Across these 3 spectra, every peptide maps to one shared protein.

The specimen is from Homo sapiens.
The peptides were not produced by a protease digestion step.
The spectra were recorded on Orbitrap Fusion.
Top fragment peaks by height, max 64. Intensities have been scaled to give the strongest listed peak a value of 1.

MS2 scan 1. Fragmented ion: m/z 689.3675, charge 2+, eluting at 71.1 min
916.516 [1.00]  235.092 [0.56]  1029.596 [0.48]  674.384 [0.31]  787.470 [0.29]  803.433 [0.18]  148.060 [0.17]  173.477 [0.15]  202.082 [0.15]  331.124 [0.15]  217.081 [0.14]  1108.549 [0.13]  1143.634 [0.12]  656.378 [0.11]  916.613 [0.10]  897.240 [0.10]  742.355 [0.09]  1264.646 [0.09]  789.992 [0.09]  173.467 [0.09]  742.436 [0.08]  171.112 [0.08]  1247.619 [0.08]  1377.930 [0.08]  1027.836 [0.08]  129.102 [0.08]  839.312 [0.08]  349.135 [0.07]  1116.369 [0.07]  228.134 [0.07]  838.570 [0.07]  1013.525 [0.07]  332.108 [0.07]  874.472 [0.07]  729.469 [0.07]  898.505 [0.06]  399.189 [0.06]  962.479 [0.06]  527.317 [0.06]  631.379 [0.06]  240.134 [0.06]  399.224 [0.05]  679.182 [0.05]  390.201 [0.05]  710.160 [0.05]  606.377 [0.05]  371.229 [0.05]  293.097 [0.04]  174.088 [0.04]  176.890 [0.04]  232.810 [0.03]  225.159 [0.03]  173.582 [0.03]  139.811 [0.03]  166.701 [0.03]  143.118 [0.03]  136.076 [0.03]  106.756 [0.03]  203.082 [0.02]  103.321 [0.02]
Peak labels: 148.06: y1 +E; 235.09: y2 +S; 349.14: y3 +N; 1108.55: y9; 1264.65: y11 +GV; 171.11: b2 +IG; 399.22: b4 +VE; 527.32: b5 +K; 674.38: b6 +F; 787.47: b7 +L; 916.52: b8 +E; 1029.60: b9 +L; 1143.63: b10 +N; 217.08: y2-H2O; 331.12: y3-H2O; 332.11: y3-NH3; 962.48: y8-NH3; 1247.62: y11-NH3; 656.38: b6-H2O; 898.51: b8-H2O; 143.12: a2; 371.23: a4; 174.09: int(NS-CO); 202.08: int(NS); 228.13: int(LN); 390.20: int(FLE)
What it could be:
#1 IGVEKFLELNSE (99%)

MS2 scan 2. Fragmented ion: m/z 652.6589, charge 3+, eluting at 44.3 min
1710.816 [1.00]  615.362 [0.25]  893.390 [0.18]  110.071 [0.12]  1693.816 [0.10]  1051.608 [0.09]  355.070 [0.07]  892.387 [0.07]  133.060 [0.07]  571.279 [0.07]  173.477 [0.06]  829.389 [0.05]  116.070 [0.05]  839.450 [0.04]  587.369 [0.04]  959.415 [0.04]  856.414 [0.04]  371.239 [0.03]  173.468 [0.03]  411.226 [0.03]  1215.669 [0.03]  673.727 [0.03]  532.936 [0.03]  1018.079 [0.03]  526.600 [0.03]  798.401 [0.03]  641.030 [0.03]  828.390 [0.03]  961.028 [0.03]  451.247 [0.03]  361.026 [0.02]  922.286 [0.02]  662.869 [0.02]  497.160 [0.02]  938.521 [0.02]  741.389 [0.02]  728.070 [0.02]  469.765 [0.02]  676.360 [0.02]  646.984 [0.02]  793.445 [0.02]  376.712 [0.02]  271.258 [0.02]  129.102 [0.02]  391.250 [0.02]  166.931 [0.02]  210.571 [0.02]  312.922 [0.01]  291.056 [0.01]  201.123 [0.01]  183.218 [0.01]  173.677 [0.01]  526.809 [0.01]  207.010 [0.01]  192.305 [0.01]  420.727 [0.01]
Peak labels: 133.06: y1 +N; 371.24: b3 +RTL; 615.36: b5 +PF; 376.71: b6++ +H; 839.45: b7 +S; 938.52: b8 +V; 469.77: b8++; 1051.61: b9 +I; 676.36: b11++ +YH; 798.40: b13++ +ED; 1710.82: b14 +D; 411.23: b7-H2O++; 587.37: a5; 646.98: parent-NH3+++; 497.16: int(HEDD); 110.07: imm. H
What it could be:
#1 RTLPFHSVIYHEDDIN (99%)

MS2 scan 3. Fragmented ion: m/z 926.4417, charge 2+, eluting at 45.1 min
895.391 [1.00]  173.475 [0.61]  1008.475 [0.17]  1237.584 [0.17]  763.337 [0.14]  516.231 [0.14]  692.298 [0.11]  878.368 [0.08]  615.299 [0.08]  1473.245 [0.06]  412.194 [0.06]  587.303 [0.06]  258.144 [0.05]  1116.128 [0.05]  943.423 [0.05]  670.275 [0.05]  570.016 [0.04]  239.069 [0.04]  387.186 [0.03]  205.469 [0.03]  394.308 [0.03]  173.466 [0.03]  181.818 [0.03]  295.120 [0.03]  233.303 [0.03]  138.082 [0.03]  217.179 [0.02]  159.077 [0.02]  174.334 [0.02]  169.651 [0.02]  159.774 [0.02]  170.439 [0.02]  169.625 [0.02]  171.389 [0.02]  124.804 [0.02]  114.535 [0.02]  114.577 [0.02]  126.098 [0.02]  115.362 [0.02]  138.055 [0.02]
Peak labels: 412.19: y4; 670.28: y6 +EE; 895.39: y8 +PQ; 1008.48: y9 +I; 1237.58: y11 +TQ; 159.08: b2 +TG; 258.14: b3 +V; 387.19: b4 +E; 516.23: b5 +E; 615.30: b6 +V; 878.37: y8-NH3; 587.30: a6; 692.30: int(PQEEHA)
What it could be:
#1 TGVEEVTQIPQEEHAAN (99%)

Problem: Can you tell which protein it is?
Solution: Disintegrin and metalloproteinase domain-containing protein 10 (ADAM10, O14672).

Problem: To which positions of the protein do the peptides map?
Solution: RTLPFHSVIYHEDDIN (147-162), TGVEEVTQIPQEEHAAN (188-204), IGVEKFLELNSE (295-306).

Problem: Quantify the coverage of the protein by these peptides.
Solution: 6% of the protein: 45 of 748 residues.